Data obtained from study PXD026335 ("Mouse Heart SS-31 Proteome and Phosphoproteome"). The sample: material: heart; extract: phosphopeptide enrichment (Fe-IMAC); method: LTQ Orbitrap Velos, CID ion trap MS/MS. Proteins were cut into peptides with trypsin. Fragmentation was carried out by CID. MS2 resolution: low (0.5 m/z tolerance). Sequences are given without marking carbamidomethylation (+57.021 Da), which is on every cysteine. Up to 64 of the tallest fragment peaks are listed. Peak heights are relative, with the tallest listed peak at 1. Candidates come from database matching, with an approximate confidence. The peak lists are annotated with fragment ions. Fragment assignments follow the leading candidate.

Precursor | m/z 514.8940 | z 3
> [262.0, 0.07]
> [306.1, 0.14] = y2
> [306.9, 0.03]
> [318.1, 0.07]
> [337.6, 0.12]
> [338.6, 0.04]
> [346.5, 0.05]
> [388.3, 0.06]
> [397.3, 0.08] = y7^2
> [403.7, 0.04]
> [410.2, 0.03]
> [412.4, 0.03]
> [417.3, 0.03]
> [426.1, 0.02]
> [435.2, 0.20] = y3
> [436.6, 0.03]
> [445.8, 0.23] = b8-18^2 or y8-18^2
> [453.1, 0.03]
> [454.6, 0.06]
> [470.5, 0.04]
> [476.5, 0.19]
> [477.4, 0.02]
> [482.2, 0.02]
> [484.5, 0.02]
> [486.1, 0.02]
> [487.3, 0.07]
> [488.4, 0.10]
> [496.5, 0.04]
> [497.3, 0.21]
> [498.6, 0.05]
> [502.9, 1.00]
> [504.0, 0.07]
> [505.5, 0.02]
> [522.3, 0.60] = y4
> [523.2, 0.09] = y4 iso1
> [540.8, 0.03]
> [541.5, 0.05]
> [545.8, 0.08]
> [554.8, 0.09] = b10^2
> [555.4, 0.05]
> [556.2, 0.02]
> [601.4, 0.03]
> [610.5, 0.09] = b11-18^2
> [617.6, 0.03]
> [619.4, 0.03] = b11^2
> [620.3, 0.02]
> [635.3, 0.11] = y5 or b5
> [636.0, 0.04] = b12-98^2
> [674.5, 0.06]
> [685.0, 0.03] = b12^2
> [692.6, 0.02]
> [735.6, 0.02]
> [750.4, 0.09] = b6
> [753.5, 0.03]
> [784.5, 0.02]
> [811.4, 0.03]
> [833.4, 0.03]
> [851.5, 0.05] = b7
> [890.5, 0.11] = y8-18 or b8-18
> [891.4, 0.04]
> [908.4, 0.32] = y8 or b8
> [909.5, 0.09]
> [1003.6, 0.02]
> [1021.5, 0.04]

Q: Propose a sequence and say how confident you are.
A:
1. APS[+79.9663]WIDTGLSEMR: 99%

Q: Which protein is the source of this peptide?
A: Alpha-crystallin B chain (Cryab, P23927), residues 57 to 69.